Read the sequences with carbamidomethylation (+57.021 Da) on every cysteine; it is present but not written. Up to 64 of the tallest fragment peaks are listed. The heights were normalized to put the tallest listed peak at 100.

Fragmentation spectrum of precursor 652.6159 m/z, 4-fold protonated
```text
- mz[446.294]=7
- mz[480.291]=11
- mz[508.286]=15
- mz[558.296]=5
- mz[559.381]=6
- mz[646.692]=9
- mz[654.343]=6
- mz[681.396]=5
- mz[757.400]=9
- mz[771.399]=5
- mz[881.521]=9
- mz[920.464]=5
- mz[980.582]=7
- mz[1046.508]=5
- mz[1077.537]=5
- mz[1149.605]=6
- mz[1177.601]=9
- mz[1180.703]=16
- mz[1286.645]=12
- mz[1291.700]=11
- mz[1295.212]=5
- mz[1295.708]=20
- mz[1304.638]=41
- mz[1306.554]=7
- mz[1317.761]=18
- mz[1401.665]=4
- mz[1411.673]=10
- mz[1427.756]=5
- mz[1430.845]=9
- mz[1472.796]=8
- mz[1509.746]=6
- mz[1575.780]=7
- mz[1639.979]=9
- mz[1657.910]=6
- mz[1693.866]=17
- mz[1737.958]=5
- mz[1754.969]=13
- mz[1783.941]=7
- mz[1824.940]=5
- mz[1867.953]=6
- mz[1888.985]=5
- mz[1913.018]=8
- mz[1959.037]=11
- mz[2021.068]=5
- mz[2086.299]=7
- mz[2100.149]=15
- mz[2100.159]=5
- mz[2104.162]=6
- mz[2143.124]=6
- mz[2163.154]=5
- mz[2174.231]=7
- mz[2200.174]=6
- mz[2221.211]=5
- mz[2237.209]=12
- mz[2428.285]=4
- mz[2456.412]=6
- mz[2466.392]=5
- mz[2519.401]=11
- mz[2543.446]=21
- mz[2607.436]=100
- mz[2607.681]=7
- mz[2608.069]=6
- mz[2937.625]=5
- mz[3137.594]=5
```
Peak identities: y4 = 446.294, y5 +I = 559.381, y8 +GQH = 881.521, y9 +V = 980.582, y11 +SL = 1180.703, y12 +H = 1317.761, y13 +L = 1430.845, y19 = 2100.159, y20 +H = 2237.209, b5 = 508.286, b11 = 1177.601, b13 +LH = 1427.756, b17 = 1783.941, y23-CH4SO = 2456.412, b10-H2O = 1046.508, a5 = 480.291, a11 = 1149.605, parent = 2607.436
Peptide call: SGLLHPQM(ox)SPLLHSLVGQHILSVK
Posterior probability: 85%
Runners-up: none
Mods: oxidation on M8 | Chemical formula: C117H195N33O32S | Explained intensity: 39% | Cleavages seen: 10 of 23 | Protein match: Multifunctional protein CAD (Cad, B2RQC6) | Order not fixed by the main ion series: S1-L4, P6-L11, S14-L15, Q18-H19, L21-K24

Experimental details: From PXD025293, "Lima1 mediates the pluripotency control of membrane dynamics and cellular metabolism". In terms of species, the sample is from Mus musculus. Sample conditions: treatment: proximity-dependent biotinylation of Lima1 interactors; extract: anti-biotin antibody enrichment of biotinylated peptides. Enzyme used for proteolysis: trypsin. Spectrometer: timsTOF Pro. Where isotope peaks gave a fragment's charge, it was converted to its singly charged m/z.